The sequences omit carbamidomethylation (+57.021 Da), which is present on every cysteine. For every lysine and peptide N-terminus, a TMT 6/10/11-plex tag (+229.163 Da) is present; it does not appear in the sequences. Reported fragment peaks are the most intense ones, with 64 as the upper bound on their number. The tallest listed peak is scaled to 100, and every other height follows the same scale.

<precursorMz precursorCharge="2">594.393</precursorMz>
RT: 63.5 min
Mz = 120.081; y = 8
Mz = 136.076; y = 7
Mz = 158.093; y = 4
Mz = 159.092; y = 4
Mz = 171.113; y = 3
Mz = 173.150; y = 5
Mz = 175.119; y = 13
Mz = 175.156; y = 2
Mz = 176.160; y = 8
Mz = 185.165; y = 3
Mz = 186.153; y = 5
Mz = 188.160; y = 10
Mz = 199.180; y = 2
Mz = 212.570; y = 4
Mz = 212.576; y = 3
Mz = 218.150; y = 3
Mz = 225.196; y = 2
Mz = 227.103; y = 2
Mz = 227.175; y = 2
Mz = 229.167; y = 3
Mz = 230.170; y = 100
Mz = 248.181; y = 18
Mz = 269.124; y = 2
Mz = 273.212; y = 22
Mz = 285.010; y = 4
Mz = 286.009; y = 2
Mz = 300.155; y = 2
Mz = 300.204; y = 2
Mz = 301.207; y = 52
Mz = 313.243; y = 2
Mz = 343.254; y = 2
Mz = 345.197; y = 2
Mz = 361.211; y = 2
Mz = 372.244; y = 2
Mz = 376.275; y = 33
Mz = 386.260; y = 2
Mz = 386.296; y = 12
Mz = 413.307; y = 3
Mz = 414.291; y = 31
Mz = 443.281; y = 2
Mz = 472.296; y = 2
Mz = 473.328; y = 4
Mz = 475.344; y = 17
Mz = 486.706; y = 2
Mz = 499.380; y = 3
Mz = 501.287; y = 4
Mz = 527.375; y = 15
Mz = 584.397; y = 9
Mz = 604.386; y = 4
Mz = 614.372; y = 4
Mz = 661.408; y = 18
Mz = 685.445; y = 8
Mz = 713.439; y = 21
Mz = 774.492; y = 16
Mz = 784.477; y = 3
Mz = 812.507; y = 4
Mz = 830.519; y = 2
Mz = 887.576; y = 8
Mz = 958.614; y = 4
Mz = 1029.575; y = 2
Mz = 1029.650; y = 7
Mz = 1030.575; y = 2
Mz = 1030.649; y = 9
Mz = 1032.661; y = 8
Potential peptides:
1) AILGEVK, secure, 99%
Monoisotopic mass: 1186.7691 Da; Cleavages seen: 6 of 6; Protein match: Elongation factor 1-gamma (Eef1g, Q9D8N0); Neutral mass: 1186.771 Da
Peak identities:
Mz = 120.081; y = 8; ion = n/a
Mz = 136.076; y = 7; ion = n/a
Mz = 158.093; y = 4; ion = n/a
Mz = 159.092; y = 4; ion = n/a
Mz = 171.113; y = 3; ion = internal-LG
Mz = 173.150; y = 5; ion = n/a
Mz = 175.119; y = 13; ion = n/a
Mz = 175.156; y = 2; ion = n/a
Mz = 176.160; y = 8; ion = n/a
Mz = 185.165; y = 3; ion = n/a
Mz = 186.153; y = 5; ion = n/a
Mz = 188.160; y = 10; ion = n/a
Mz = 199.180; y = 2; ion = internal-IL-CO
Mz = 212.570; y = 4; ion = n/a
Mz = 212.576; y = 3; ion = n/a
Mz = 218.150; y = 3; ion = n/a
Mz = 225.196; y = 2; ion = n/a
Mz = 227.103; y = 2; ion = n/a
Mz = 227.175; y = 2; ion = internal-IL
Mz = 229.167; y = 3; ion = n/a
Mz = 230.170; y = 100; ion = tag ion
Mz = 248.181; y = 18; ion = n/a
Mz = 269.124; y = 2; ion = n/a
Mz = 273.212; y = 22; ion = a1
Mz = 285.010; y = 4; ion = n/a
Mz = 286.009; y = 2; ion = n/a
Mz = 300.155; y = 2; ion = internal-LGE
Mz = 300.204; y = 2; ion = n/a
Mz = 301.207; y = 52; ion = b1
Mz = 313.243; y = 2; ion = n/a
Mz = 343.254; y = 2; ion = n/a
Mz = 345.197; y = 2; ion = n/a
Mz = 361.211; y = 2; ion = n/a
Mz = 372.244; y = 2; ion = n/a
Mz = 376.275; y = 33; ion = y1
Mz = 386.260; y = 2; ion = n/a
Mz = 386.296; y = 12; ion = a2
Mz = 413.307; y = 3; ion = n/a
Mz = 414.291; y = 31; ion = b2
Mz = 443.281; y = 2; ion = n/a
Mz = 472.296; y = 2; ion = n/a
Mz = 473.328; y = 4; ion = n/a
Mz = 475.344; y = 17; ion = y2
Mz = 486.706; y = 2; ion = n/a
Mz = 499.380; y = 3; ion = a3
Mz = 501.287; y = 4; ion = n/a
Mz = 527.375; y = 15; ion = b3
Mz = 584.397; y = 9; ion = b4
Mz = 604.386; y = 4; ion = y3
Mz = 614.372; y = 4; ion = n/a
Mz = 661.408; y = 18; ion = y4
Mz = 685.445; y = 8; ion = a5
Mz = 713.439; y = 21; ion = b5
Mz = 774.492; y = 16; ion = y5
Mz = 784.477; y = 3; ion = n/a
Mz = 812.507; y = 4; ion = b6
Mz = 830.519; y = 2; ion = n/a
Mz = 887.576; y = 8; ion = y6
Mz = 958.614; y = 4; ion = n/a
Mz = 1029.575; y = 2; ion = n/a
Mz = 1029.650; y = 7; ion = n/a
Mz = 1030.575; y = 2; ion = n/a
Mz = 1030.649; y = 9; ion = n/a
Mz = 1032.661; y = 8; ion = n/a

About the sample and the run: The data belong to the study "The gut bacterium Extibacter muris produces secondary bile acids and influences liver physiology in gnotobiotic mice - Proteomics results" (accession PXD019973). Species: Mus musculus. Recorded for this sample: material: liver. Protein digestion was performed with trypsin. Spectra were acquired on Q Exactive HF.